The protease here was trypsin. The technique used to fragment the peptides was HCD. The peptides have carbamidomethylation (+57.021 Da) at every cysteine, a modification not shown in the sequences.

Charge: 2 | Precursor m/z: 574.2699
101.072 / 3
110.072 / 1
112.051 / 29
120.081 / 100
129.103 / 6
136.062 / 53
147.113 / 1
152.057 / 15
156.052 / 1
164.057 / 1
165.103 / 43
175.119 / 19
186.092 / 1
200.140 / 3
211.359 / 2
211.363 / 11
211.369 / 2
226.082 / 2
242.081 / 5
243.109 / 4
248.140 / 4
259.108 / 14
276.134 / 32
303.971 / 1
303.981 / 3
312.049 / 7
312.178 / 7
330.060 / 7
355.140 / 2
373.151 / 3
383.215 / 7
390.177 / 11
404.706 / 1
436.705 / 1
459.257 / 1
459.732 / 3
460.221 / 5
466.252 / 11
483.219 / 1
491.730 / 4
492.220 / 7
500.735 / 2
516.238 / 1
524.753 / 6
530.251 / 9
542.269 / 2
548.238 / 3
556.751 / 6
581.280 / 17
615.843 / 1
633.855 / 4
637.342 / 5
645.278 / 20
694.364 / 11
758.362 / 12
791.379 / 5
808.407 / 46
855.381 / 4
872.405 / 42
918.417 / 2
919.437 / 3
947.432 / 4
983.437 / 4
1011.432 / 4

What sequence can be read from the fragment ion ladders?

Precursor record: m/z 574.2699 | charge 2+ | neutral mass 1146.525 Da.

y-ion series, C-terminus onward, starting at 19.018 (water plus a proton):
y1 175.119: +156.101 = R
y2 312.178: +137.059 = H
y3 383.215: +71.037 = A
y4 530.251: +147.036 = M(+15.99)
y5 645.278: +115.027 = D
y6 758.362: +113.084 = L/I
y7 872.405: +114.043 = N
Step from the final y ion to the whole peptide (MH+): 275.13 = a gap that could be F + Q, or K + M(+15.99)

The b ions, taken from the N-terminus, build up from a proton (1.007):
b2 276.134: +275.127 = a gap that could be F + Q, or K + M(+15.99)
b3 390.177: +114.043 = N

Result: [275.127]NLDM[Oxidation]AHR, incomplete where a mass is shown. L = Leu or Ile.

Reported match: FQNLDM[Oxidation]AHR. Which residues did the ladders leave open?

- FQ: calculated 275.127, observed 275.127
Calculated mass 1146.524 Da; observed 1146.525 Da.

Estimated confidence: almost certain
Peak identities:
imm. F: 120.08
y7-CH4SO: 808.41
y7: 872.41
b2: 276.13
y5: 645.28
y1: 175.12
y5-CH4SO: 581.28
b2-NH3: 259.11
y6: 758.36
y4-CH4SO: 466.25
y6-CH4SO: 694.36
b3: 390.18
y4: 530.25
y8-NH3 2+: 492.22
y3: 383.22
y2: 312.18
y8-H2O 2+: 491.73
y8-NH3: 983.44
a2: 248.14
y7-NH3: 855.38
int. QN: 243.11
b3-NH3: 373.15
imm. Q: 101.07
y8 2+: 500.74
precursor-CH4SO 2+: 542.27
y7 2+: 436.71
imm. H: 110.07
y7-CH4SO 2+: 404.71